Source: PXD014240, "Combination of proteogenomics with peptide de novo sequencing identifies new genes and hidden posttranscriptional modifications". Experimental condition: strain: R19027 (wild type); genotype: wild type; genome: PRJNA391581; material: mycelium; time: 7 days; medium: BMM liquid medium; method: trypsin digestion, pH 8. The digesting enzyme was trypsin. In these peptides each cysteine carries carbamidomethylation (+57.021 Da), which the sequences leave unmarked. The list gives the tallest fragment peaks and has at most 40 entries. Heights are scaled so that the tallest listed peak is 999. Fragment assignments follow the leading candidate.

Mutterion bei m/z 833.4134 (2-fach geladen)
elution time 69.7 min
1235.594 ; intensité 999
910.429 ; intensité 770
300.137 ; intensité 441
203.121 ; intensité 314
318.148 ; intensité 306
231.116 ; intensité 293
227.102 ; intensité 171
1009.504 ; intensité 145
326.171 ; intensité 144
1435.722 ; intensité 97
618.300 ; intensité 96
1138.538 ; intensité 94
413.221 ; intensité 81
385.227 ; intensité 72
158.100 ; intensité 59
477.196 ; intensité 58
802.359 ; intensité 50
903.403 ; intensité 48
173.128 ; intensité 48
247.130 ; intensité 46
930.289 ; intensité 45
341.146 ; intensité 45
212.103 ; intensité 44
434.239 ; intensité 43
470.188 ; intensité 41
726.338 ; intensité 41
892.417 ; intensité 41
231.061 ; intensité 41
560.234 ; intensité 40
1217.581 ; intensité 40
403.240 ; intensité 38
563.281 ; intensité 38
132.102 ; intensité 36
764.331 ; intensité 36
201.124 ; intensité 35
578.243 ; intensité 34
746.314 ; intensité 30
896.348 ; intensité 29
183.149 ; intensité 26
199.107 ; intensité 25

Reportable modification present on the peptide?
No modification to report.

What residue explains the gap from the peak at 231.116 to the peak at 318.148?
The step is 87.032; serine (S) has residue mass 87.032 and matches it.

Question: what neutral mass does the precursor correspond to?
Take the m/z, subtract 1.00728, multiply what remains by 2, and you get 1664.812 Da.

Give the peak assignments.
- y_3 +TWK, 434.24
- y_4 +E, 563.28
- y_5 +Y, 726.34
- y_7 +PS, 910.43
- y_8 +V, 1009.50
- y_9 +E, 1138.54
- y_10 +P, 1235.59
- y_10²⁺, 618.30
- b_2 +MV, 231.12
- b_3 +S, 318.15
- y_7-H2O, 892.42
- y_10-H2O, 1217.58
- b_3-H2O, 300.14
- b_4-H2O, 413.22
- a_2, 203.12
- internal-SL-CO, 173.13
- internal-PE-CO, 199.11
- internal-SL, 201.12
- internal-PE, 227.10
- internal-PEV, 326.17
- internal-PSYE, 477.20
- internal-PSYET, 578.24

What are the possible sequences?
* MVSLPEVPSYETWK, probability 0.99

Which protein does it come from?
Uncharacterized protein (SMACR_07795, A0A8S8ZK97), residues 751 to 764.

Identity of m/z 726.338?
m/z 726.338 is identified as y_5, representing the last 5 residues (YETWK), charge 1+.